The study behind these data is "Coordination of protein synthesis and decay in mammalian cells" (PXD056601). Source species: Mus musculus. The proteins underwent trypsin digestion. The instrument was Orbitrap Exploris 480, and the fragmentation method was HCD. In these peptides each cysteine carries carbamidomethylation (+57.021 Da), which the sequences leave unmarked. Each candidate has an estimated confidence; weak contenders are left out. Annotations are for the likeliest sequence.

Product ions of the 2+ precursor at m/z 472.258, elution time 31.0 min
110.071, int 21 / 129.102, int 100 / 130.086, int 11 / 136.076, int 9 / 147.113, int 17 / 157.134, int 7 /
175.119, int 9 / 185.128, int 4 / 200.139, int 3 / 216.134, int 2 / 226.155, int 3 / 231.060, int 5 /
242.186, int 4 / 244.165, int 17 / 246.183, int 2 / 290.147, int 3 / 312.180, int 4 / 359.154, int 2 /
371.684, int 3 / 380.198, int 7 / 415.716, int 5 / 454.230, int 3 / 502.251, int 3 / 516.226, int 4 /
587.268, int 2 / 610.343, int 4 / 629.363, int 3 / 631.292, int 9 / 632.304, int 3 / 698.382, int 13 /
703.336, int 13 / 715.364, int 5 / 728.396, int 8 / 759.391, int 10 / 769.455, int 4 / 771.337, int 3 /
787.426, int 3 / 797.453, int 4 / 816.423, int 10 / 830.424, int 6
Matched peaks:
| m/z | ion |
|---|---|
| 147.11 | y1 +K |
| 244.17 | y2 +P |
| 502.25 | y4 +EE |
| 631.29 | y5 +E |
| 759.39 | y6 +K |
| 380.20 | y6 2+ |
| 830.42 | y7 +A |
| 415.72 | y7 2+ |
| 185.13 | b2 +LA |
| 129.10 | y1-H2O |
| 130.09 | y1-NH3 |
| 226.16 | y2-H2O |
| 371.68 | y6-NH3 2+ |
| 157.13 | a2 |
| 516.23 | internal KEEE |
Top candidate: LAKEEEPK
Conf.: 0.99
PTMs: none
Monoisotopic mass: 942.5022 Da
Intensity explained: 59%
Species: Mus musculus
Precursor neutral mass: 942.501 Da
Stretches of unproven order: none